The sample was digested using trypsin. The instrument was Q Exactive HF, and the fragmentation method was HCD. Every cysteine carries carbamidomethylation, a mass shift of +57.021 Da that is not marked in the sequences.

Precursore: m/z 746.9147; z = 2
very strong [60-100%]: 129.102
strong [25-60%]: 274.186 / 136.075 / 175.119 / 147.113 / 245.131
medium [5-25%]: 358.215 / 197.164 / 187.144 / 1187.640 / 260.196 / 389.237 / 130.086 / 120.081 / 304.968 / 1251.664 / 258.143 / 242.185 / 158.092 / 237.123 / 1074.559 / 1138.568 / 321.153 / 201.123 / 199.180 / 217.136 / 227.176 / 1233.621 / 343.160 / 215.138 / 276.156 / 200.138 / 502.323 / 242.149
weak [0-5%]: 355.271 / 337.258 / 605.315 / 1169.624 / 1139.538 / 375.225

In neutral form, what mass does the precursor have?
A neutral mass of 1491.815 Da follows from (m/z − 1.00728) × 2.

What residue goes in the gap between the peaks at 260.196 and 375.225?
Gap: 115.029 | Match: aspartate (D) | Residue mass: 115.027

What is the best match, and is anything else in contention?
{"KIISSVIM[+15.9949]TEDIK": "secure"}

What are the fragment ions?
147.113 is y1+ +K; 260.196 is y2+ +I; 375.225 is y3+ +D; 605.315 is y5+ +TE; 1138.568 is y10+; 1251.664 is y11+ +I; 242.185 is b2+ +KI; 355.271 is b3+ +I; 1233.621 is b11+; 129.102 is y1-H2O+; 130.086 is y1-NH3+; 337.258 is b3-H2O+

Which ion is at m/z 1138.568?
m/z 1138.568 = y10+; the last 10 residues (SSVIMTEDIK), charge 1+.

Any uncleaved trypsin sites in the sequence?
1: after K1.

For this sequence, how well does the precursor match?
We calculate m/z 746.9182, so the error is -4.7 ppm.

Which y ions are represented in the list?
y1, y2, y3, y5, y10 and y11.